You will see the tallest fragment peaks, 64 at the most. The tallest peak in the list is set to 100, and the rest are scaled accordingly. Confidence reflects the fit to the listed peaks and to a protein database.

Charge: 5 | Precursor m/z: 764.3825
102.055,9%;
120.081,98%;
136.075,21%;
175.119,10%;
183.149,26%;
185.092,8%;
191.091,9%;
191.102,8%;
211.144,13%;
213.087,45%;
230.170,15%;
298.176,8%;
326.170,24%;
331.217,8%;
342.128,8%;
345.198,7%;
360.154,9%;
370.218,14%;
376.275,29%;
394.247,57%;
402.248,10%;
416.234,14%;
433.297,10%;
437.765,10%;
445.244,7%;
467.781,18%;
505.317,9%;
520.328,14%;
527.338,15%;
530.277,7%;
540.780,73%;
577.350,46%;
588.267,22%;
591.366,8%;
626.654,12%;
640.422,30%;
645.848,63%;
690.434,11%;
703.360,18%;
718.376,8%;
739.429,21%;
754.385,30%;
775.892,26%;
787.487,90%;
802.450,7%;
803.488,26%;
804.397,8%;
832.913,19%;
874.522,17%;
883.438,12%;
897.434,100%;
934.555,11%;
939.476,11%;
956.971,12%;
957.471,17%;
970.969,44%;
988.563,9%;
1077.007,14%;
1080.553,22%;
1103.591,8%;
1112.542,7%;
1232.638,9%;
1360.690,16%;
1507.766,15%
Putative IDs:
  [TMT6plex]-DNAPQGVRPAAEDGGEFPDLFDPLPDEPHEK[TMT6plex]	98%
Elemental formula: C163[13C]8H255N41[15N]2O56
Calculated mass: 3816.8637 Da
Precursor mass error: +3.3 ppm
Explained intensity: 57%
Residues the ladder does not order: N2-A3, P4-E12, P18-D19, L20-F21, P23-L24, P25-E27, P28-H29
Assigned peaks: 897.434: b16^2+, 120.081: imm(F), 540.780: y7^2+, 645.848: y9^2+, 213.087: PD internal, 970.969: b17^2+, 376.275: y1, 775.892: b13^2+, 183.149: PL-CO internal, 326.170: PDL internal, 588.267: PDLFD internal, 1080.553: y7, 739.429: y4, 832.913: b15^2+, 703.360: y10^2+, 230.170: whole tag, 1077.007: b19^2+, 370.218: y4^2+, 211.144: PL internal, 626.654: y14^3+, 939.476: y14^2+, 102.055: imm(E), 505.317: y2, 360.154: FPD internal, 185.092: PD-CO internal, 804.397: b14^2+, 718.376: b12^2+, 342.128: PDE internal, 345.198: b1, 530.277: b3

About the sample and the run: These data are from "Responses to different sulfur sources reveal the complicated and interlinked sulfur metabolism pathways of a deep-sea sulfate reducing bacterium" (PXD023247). The sample was taken from Oceanidesulfovibrio marinus. Sample details: run type: fraction series; strain: CS1; material: cells. Protease for the digest: trypsin. Setup: Q Exactive Plus, HCD.